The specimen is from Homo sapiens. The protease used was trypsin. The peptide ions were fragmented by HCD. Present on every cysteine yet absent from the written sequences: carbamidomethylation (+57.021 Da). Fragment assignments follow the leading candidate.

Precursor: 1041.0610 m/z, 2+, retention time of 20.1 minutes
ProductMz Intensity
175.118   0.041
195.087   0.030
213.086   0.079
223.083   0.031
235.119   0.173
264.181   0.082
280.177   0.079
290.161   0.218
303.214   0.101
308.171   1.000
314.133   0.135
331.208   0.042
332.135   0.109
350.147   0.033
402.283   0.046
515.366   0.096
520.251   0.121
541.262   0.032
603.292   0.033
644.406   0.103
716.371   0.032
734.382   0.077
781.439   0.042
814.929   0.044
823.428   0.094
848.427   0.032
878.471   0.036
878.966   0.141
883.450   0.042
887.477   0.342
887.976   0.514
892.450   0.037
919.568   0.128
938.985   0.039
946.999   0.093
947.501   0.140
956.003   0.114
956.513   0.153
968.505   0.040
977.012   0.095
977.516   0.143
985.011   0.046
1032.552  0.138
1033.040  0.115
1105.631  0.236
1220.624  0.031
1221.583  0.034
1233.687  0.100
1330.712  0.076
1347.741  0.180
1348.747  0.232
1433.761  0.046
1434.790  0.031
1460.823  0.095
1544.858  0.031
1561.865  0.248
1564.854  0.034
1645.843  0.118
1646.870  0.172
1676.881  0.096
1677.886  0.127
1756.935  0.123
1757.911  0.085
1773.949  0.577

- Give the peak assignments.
  internal-GH 195.087; internal-PD 213.086; internal-HP 235.119; a3 280.177; b3-H2O 290.161; y2 303.214; b3 308.171; internal-PDT 314.133; internal-HPD 350.147; y3 402.283; y4 515.366; b5 520.251; internal-PDTLN 541.262; b6-H2O 603.292; y5 644.406; b7-H2O 716.371; b7 734.382; y13^2 781.439; b8 848.427; y15-H2O^2 878.471; y15-NH3^2 878.966; y15^2 887.477; y15^2+i 887.976; y7 919.568; y16-H2O^2 946.999; y16-NH3^2 947.501; y16^2 956.003; y16^2+i 956.513; parent-NH3^2 1032.552; y9 1105.631; y10 1233.687; y11-NH3 1330.712; y11 1347.741; y11+i 1348.747; y12 1460.823; y13-NH3 1544.858; y13 1561.865; y14 1676.881; y14+i 1677.886; y15-NH3 1756.935; y15 1773.949

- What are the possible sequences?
  - LGHPDTLNQGEFKELVRK: 0.99

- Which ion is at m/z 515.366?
  m/z 515.366 is labelled y4, which refers to the last 4 residues (LVRK), charge 1+.

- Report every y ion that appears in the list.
  y2, y3, y4, y5, y7, y9, y10, y11, y12, y13, y14, y15 and y16.

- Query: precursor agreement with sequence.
  From the calculated m/z, 1041.0605, an error of +0.4 ppm follows.